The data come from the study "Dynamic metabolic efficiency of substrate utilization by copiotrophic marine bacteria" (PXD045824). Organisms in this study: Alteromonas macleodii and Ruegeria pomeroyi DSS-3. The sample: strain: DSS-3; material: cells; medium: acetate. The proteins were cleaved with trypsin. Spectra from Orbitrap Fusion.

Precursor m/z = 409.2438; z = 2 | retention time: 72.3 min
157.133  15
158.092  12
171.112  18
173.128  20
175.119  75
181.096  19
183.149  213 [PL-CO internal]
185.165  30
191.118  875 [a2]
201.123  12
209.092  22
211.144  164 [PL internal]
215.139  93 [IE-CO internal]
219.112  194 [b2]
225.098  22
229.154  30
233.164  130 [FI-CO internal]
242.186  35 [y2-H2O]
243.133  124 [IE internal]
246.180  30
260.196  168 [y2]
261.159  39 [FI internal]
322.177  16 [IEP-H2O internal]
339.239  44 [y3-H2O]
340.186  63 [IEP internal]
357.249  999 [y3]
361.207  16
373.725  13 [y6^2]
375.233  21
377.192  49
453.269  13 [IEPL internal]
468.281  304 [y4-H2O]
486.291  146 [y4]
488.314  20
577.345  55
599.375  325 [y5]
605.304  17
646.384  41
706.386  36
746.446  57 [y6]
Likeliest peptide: AFIEPLK (confident, 99%)
Modified residues: none; Elemental formula: C40H64N8O10; Monoisotopic mass: 816.4745 Da; Precursor error: -1.8 ppm; Bonds covered: 5 of 6; Order not fixed by the main ion series: L6-K7